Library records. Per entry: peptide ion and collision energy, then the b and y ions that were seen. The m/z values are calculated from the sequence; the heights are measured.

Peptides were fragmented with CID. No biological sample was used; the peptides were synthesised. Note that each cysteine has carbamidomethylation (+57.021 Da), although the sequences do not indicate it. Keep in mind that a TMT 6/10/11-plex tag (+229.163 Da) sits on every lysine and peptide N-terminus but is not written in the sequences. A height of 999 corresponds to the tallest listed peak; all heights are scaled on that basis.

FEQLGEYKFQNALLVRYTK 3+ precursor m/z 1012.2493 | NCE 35
* moz: 376.276; intensity: 216; assignment: y1
* moz: 377.239; intensity: 162; assignment: b1
* moz: 477.323; intensity: 54; assignment: y2
* moz: 506.281; intensity: 297; assignment: b2
* moz: 561.366; intensity: 27; assignment: y7 2+
* moz: 596.884; intensity: 54; assignment: y8 2+
* moz: 634.340; intensity: 432; assignment: b3
* moz: 640.387; intensity: 189; assignment: y3
* moz: 653.906; intensity: 54; assignment: y9 2+
* moz: 717.935; intensity: 81; assignment: y10 2+
* moz: 727.408; intensity: 216; assignment: b8 2+
* moz: 747.424; intensity: 243; assignment: b4
* moz: 791.469; intensity: 108; assignment: y11 2+
* moz: 796.488; intensity: 162; assignment: y4
* moz: 800.942; intensity: 189; assignment: b9 2+
* moz: 804.445; intensity: 162; assignment: b5
* moz: 864.972; intensity: 216; assignment: b10 2+
* moz: 895.556; intensity: 135; assignment: y5
* moz: 921.993; intensity: 378; assignment: b11 2+
* moz: 933.488; intensity: 405; assignment: b6
* moz: 957.512; intensity: 270; assignment: b12 2+
* moz: 970.098; intensity: 351; assignment: y12 2+
* moz: 1014.054; intensity: 108; assignment: b13 2+
* moz: 1051.630; intensity: 702; assignment: y13 2+
* moz: 1070.596; intensity: 243; assignment: b14 2+
* moz: 1096.551; intensity: 135; assignment: b7
* moz: 1116.151; intensity: 162; assignment: y14 2+
* moz: 1120.130; intensity: 108; assignment: b15 2+
* moz: 1121.724; intensity: 135; assignment: y7
* moz: 1144.662; intensity: 999; assignment: y15 2+
* moz: 1192.761; intensity: 162; assignment: y8
* moz: 1198.181; intensity: 108; assignment: b16 2+
* moz: 1201.204; intensity: 540; assignment: y16 2+
* moz: 1265.233; intensity: 243; assignment: y17 2+
* moz: 1279.712; intensity: 54; assignment: b17 2+
* moz: 1306.804; intensity: 135; assignment: y9
* moz: 1330.236; intensity: 459; assignment: b18 2+
* moz: 1434.863; intensity: 108; assignment: y10
* moz: 1453.809; intensity: 81; assignment: b8
* moz: 1581.931; intensity: 108; assignment: y11
* moz: 1600.878; intensity: 27; assignment: b9

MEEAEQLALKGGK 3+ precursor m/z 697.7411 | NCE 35
* moz: 361.211; intensity: 110; assignment: b1
* moz: 376.276; intensity: 270; assignment: y1
* moz: 424.292; intensity: 160; assignment: y4 2+
* moz: 433.297; intensity: 110; assignment: y2
* moz: 480.834; intensity: 270; assignment: y5 2+
* moz: 490.253; intensity: 949; assignment: b2
* moz: 516.352; intensity: 300; assignment: y6 2+
* moz: 572.895; intensity: 320; assignment: y7 2+
* moz: 619.296; intensity: 380; assignment: b3
* moz: 636.924; intensity: 310; assignment: y8 2+
* moz: 690.333; intensity: 729; assignment: b4
* moz: 701.445; intensity: 90; assignment: y9 2+
* moz: 736.964; intensity: 549; assignment: y10 2+
* moz: 801.452; intensity: 999; assignment: b10 2+
* moz: 819.376; intensity: 200; assignment: b5
* moz: 829.963; intensity: 210; assignment: b11 2+
* moz: 847.577; intensity: 280; assignment: y4
* moz: 858.474; intensity: 270; assignment: b12 2+
* moz: 866.006; intensity: 270; assignment: y12 2+
* moz: 947.434; intensity: 330; assignment: b6
* moz: 960.661; intensity: 509; assignment: y5
* moz: 1031.698; intensity: 170; assignment: y6
* moz: 1060.518; intensity: 150; assignment: b7
* moz: 1131.555; intensity: 220; assignment: b8
* moz: 1144.782; intensity: 20; assignment: y7
* moz: 1244.639; intensity: 140; assignment: b9
* moz: 1272.840; intensity: 30; assignment: y8
* moz: 1401.883; intensity: 10; assignment: y9

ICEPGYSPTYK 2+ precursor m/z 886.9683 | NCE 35
* moz: 343.254; intensity: 150; assignment: b1
* moz: 376.276; intensity: 150; assignment: y1
* moz: 412.739; intensity: 20; assignment: y5 2+
* moz: 503.285; intensity: 180; assignment: b2
* moz: 539.339; intensity: 110; assignment: y2
* moz: 571.308; intensity: 40; assignment: y8 2+
* moz: 632.328; intensity: 709; assignment: b3
* moz: 640.387; intensity: 20; assignment: y3
* moz: 729.380; intensity: 40; assignment: b4
* moz: 737.440; intensity: 430; assignment: y4
* moz: 786.402; intensity: 70; assignment: b5
* moz: 824.472; intensity: 300; assignment: y5
* moz: 949.465; intensity: 200; assignment: b6
* moz: 987.535; intensity: 70; assignment: y6
* moz: 1036.497; intensity: 230; assignment: b7
* moz: 1044.556; intensity: 50; assignment: y7
* moz: 1141.609; intensity: 999; assignment: y8
* moz: 1234.598; intensity: 50; assignment: b9
* moz: 1270.652; intensity: 70; assignment: y9
* moz: 1397.661; intensity: 90; assignment: b10
* moz: 1430.682; intensity: 220; assignment: y10

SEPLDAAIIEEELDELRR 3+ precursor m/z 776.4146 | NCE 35
* moz: 222.656; intensity: 22; assignment: y3 2+
* moz: 287.177; intensity: 511; assignment: y4 2+
* moz: 317.202; intensity: 67; assignment: b1
* moz: 331.220; intensity: 11; assignment: y2
* moz: 344.690; intensity: 67; assignment: y5 2+
* moz: 401.233; intensity: 133; assignment: y6 2+
* moz: 444.304; intensity: 78; assignment: y3
* moz: 446.245; intensity: 400; assignment: b2
* moz: 465.754; intensity: 89; assignment: y7 2+
* moz: 530.275; intensity: 233; assignment: y8 2+
* moz: 543.298; intensity: 111; assignment: b3
* moz: 573.347; intensity: 189; assignment: y4
* moz: 594.796; intensity: 11; assignment: y9 2+
* moz: 651.338; intensity: 144; assignment: y10 2+
* moz: 656.382; intensity: 133; assignment: b4
* moz: 688.374; intensity: 78; assignment: y5
* moz: 707.880; intensity: 100; assignment: y11 2+
* moz: 743.399; intensity: 266; assignment: y12 2+
* moz: 771.409; intensity: 278; assignment: b5
* moz: 778.918; intensity: 22; assignment: y13 2+
* moz: 801.458; intensity: 44; assignment: y6
* moz: 836.431; intensity: 67; assignment: y14 2+
* moz: 842.446; intensity: 155; assignment: b6
* moz: 892.973; intensity: 33; assignment: y15 2+
* moz: 913.483; intensity: 611; assignment: b7
* moz: 930.500; intensity: 44; assignment: y7
* moz: 941.499; intensity: 699; assignment: y16 2+
* moz: 1006.021; intensity: 89; assignment: y17 2+
* moz: 1026.567; intensity: 311; assignment: b8
* moz: 1059.543; intensity: 22; assignment: y8
* moz: 1077.062; intensity: 999; assignment: b17 2+
* moz: 1139.651; intensity: 155; assignment: b9
* moz: 1188.585; intensity: 22; assignment: y9
* moz: 1268.694; intensity: 89; assignment: b10
* moz: 1301.670; intensity: 11; assignment: y10
* moz: 1397.736; intensity: 55; assignment: b11
* moz: 1526.779; intensity: 55; assignment: b12
* moz: 1556.828; intensity: 11; assignment: y13
* moz: 1639.863; intensity: 22; assignment: b13
* moz: 1754.890; intensity: 222; assignment: b14

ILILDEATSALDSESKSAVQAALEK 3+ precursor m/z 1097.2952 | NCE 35
* moz: 343.254; intensity: 110; assignment: b1
* moz: 376.276; intensity: 170; assignment: y1
* moz: 456.338; intensity: 190; assignment: b2
* moz: 505.318; intensity: 110; assignment: y2
* moz: 569.422; intensity: 220; assignment: b3
* moz: 618.402; intensity: 130; assignment: y3
* moz: 682.506; intensity: 170; assignment: b4
* moz: 689.440; intensity: 160; assignment: y4
* moz: 751.969; intensity: 50; assignment: y10 2+
* moz: 760.477; intensity: 140; assignment: y5
* moz: 795.485; intensity: 250; assignment: y11 2+
* moz: 797.533; intensity: 480; assignment: b5
* moz: 860.006; intensity: 50; assignment: y12 2+
* moz: 888.535; intensity: 210; assignment: y6
* moz: 903.522; intensity: 999; assignment: y13 2+
* moz: 926.576; intensity: 170; assignment: b6
* moz: 961.036; intensity: 150; assignment: y14 2+
* moz: 987.604; intensity: 170; assignment: y7
* moz: 997.613; intensity: 190; assignment: b7
* moz: 1017.578; intensity: 170; assignment: y15 2+
* moz: 1053.096; intensity: 190; assignment: y16 2+
* moz: 1058.641; intensity: 110; assignment: y8
* moz: 1073.106; intensity: 170; assignment: b16 2+
* moz: 1098.661; intensity: 30; assignment: b8
* moz: 1116.622; intensity: 110; assignment: b17 2+
* moz: 1145.673; intensity: 140; assignment: y9
* moz: 1147.136; intensity: 120; assignment: y18 2+
* moz: 1152.141; intensity: 160; assignment: b18 2+
* moz: 1182.655; intensity: 220; assignment: y19 2+
* moz: 1185.693; intensity: 80; assignment: b9
* moz: 1201.675; intensity: 340; assignment: b19 2+
* moz: 1247.176; intensity: 709; assignment: y20 2+
* moz: 1256.730; intensity: 70; assignment: b10
* moz: 1265.704; intensity: 100; assignment: b20 2+
* moz: 1301.223; intensity: 230; assignment: b21 2+
* moz: 1304.690; intensity: 519; assignment: y21 2+
* moz: 1336.742; intensity: 110; assignment: b22 2+
* moz: 1361.232; intensity: 290; assignment: y22 2+
* moz: 1369.814; intensity: 70; assignment: b11
* moz: 1393.284; intensity: 130; assignment: b23 2+
* moz: 1417.774; intensity: 380; assignment: y23 2+
* moz: 1457.805; intensity: 140; assignment: b24 2+
* moz: 1474.316; intensity: 280; assignment: y24 2+
* moz: 1484.841; intensity: 350; assignment: b12
* moz: 1502.931; intensity: 40; assignment: y10
* moz: 1571.873; intensity: 40; assignment: b13
* moz: 1589.963; intensity: 60; assignment: y11
* moz: 1700.916; intensity: 50; assignment: b14
* moz: 1787.948; intensity: 30; assignment: b15
* moz: 1806.037; intensity: 60; assignment: y13
* moz: 1921.064; intensity: 40; assignment: y14

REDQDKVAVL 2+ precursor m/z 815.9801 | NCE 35
* moz: 386.271; intensity: 60; assignment: b1
* moz: 515.314; intensity: 40; assignment: b2
* moz: 558.827; intensity: 20; assignment: y8 2+
* moz: 615.846; intensity: 170; assignment: b6 2+
* moz: 630.341; intensity: 529; assignment: b3
* moz: 665.380; intensity: 350; assignment: b7 2+
* moz: 700.899; intensity: 949; assignment: b8 2+
* moz: 750.433; intensity: 999; assignment: b9 2+
* moz: 758.534; intensity: 749; assignment: y5
* moz: 873.561; intensity: 779; assignment: y6
* moz: 1001.619; intensity: 310; assignment: y7
* moz: 1116.646; intensity: 40; assignment: y8
* moz: 1245.689; intensity: 40; assignment: y9

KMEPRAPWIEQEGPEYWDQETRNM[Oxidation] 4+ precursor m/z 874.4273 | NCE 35
* moz: 280.096; intensity: 30; assignment: y2
* moz: 397.677; intensity: 10; assignment: y6 2+
* moz: 424.259; intensity: 90; assignment: b3 2+
* moz: 436.197; intensity: 70; assignment: y3
* moz: 472.786; intensity: 60; assignment: b4 2+
* moz: 485.616; intensity: 10; assignment: b8 3+
* moz: 523.311; intensity: 40; assignment: b9 3+
* moz: 537.245; intensity: 160; assignment: y4
* moz: 548.230; intensity: 40; assignment: y8 2+
* moz: 550.836; intensity: 20; assignment: b5 2+
* moz: 566.325; intensity: 80; assignment: b10 3+
* moz: 586.355; intensity: 20; assignment: b6 2+
* moz: 587.428; intensity: 20; assignment: b1
* moz: 609.011; intensity: 170; assignment: b11 3+
* moz: 629.761; intensity: 30; assignment: y9 2+
* moz: 634.881; intensity: 10; assignment: b7 2+
* moz: 652.026; intensity: 430; assignment: b12 3+
* moz: 666.288; intensity: 160; assignment: y5
* moz: 671.033; intensity: 480; assignment: b13 3+
* moz: 694.283; intensity: 10; assignment: y10 2+
* moz: 703.384; intensity: 80; assignment: b14 3+
* moz: 727.921; intensity: 70; assignment: b8 2+
* moz: 742.809; intensity: 310; assignment: y11 2+
* moz: 746.398; intensity: 999; assignment: b15 3+
* moz: 771.320; intensity: 150; assignment: y12 2+
* moz: 784.463; intensity: 150; assignment: b9 2+
* moz: 794.346; intensity: 270; assignment: y6
* moz: 800.752; intensity: 989; assignment: b16 3+
* moz: 835.841; intensity: 40; assignment: y13 2+
* moz: 847.511; intensity: 210; assignment: b3
* moz: 848.984; intensity: 350; assignment: b10 2+
* moz: 851.048; intensity: 30; assignment: y20 3+
* moz: 862.779; intensity: 150; assignment: b17 3+
* moz: 899.870; intensity: 20; assignment: y14 2+
* moz: 901.121; intensity: 699; assignment: b18 3+
* moz: 909.373; intensity: 430; assignment: y7
* moz: 913.013; intensity: 310; assignment: b11 2+
* moz: 926.414; intensity: 10; assignment: y22 3+
* moz: 943.807; intensity: 260; assignment: b19 3+
* moz: 944.564; intensity: 120; assignment: b4
* moz: 964.392; intensity: 20; assignment: y15 2+
* moz: 970.094; intensity: 30; assignment: y23 3+
* moz: 977.535; intensity: 759; assignment: b12 2+
* moz: 986.821; intensity: 539; assignment: b20 3+
* moz: 1006.045; intensity: 899; assignment: b13 2+
* moz: 1020.934; intensity: 290; assignment: y16 2+
* moz: 1054.572; intensity: 20; assignment: b14 2+
* moz: 1072.538; intensity: 759; assignment: b22 3+
* moz: 1095.452; intensity: 400; assignment: y8
* moz: 1100.665; intensity: 20; assignment: b5
* moz: 1110.552; intensity: 300; assignment: b23 3+
* moz: 1113.974; intensity: 10; assignment: y17 2+
* moz: 1119.093; intensity: 619; assignment: b15 2+
* moz: 1171.702; intensity: 20; assignment: b6
* moz: 1200.625; intensity: 509; assignment: b16 2+
* moz: 1258.516; intensity: 120; assignment: y9
* moz: 1293.664; intensity: 80; assignment: b17 2+
* moz: 1324.595; intensity: 20; assignment: y21 2+
* moz: 1351.178; intensity: 100; assignment: b18 2+
* moz: 1387.558; intensity: 20; assignment: y10
* moz: 1484.611; intensity: 50; assignment: y11
* moz: 1541.633; intensity: 40; assignment: y12

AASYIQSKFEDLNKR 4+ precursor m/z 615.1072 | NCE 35
* moz: 301.207; intensity: 10; assignment: b1
* moz: 372.244; intensity: 20; assignment: b2
* moz: 380.256; intensity: 589; assignment: y4 2+
* moz: 437.769; intensity: 90; assignment: y5 2+
* moz: 459.276; intensity: 20; assignment: b3
* moz: 503.305; intensity: 10; assignment: y8 3+
* moz: 532.377; intensity: 20; assignment: y2
* moz: 575.825; intensity: 20; assignment: y7 2+
* moz: 622.340; intensity: 50; assignment: b4
* moz: 654.390; intensity: 50; assignment: b8 2+
* moz: 667.051; intensity: 10; assignment: y12 3+
* moz: 696.061; intensity: 30; assignment: y13 3+
* moz: 719.740; intensity: 60; assignment: y14 3+
* moz: 727.924; intensity: 20; assignment: b9 2+
* moz: 735.424; intensity: 30; assignment: b5
* moz: 754.453; intensity: 10; assignment: y8 2+
* moz: 761.770; intensity: 170; assignment: b14 3+
* moz: 792.445; intensity: 140; assignment: b10 2+
* moz: 797.969; intensity: 50; assignment: y9 2+
* moz: 849.959; intensity: 999; assignment: b11 2+
* moz: 861.999; intensity: 30; assignment: y10 2+
* moz: 863.482; intensity: 20; assignment: b6
* moz: 906.501; intensity: 10; assignment: b12 2+
* moz: 918.541; intensity: 10; assignment: y11 2+
* moz: 963.522; intensity: 10; assignment: b13 2+